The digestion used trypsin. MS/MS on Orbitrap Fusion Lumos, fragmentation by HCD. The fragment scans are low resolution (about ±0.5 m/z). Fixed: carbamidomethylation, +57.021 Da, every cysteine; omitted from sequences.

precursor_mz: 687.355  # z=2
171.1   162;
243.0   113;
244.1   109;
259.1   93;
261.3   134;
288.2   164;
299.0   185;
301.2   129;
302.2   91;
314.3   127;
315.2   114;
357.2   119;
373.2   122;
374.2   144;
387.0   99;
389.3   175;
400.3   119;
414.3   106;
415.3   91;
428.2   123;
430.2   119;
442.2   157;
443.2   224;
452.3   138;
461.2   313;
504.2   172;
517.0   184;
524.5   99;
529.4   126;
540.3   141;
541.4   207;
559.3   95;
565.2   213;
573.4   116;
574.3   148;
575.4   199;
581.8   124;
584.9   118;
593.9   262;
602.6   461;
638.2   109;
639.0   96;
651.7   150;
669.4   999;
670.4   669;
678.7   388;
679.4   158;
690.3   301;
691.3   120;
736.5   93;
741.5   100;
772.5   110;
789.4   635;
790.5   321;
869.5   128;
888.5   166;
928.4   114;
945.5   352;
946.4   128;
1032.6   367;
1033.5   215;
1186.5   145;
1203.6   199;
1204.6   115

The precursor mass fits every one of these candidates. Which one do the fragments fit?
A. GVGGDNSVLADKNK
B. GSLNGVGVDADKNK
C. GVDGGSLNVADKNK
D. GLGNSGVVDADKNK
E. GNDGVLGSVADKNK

Select D (GLGNSGVVDADKNK). Count the b and y ions that match: 4 for A, 8 for B, 4 for C, 15 for D and 5 for E.

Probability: 0.99
Peak identities: b2+ at 171.1, y2+ at 261.3, y3+ at 389.3, y4+ at 504.2, y10++ at 517.0, y5+ at 575.4, y12++ at 602.6, parent-H2O++ at 678.7, y6+ at 690.3, y6+ isotope at 691.3, y7+ at 789.4, y7+ isotope at 790.5, y8+ at 888.5, y9+ at 945.5, y9+ isotope at 946.4, y10+ at 1032.6, y10+ isotope at 1033.5, y12+ at 1203.6, y12+ isotope at 1204.6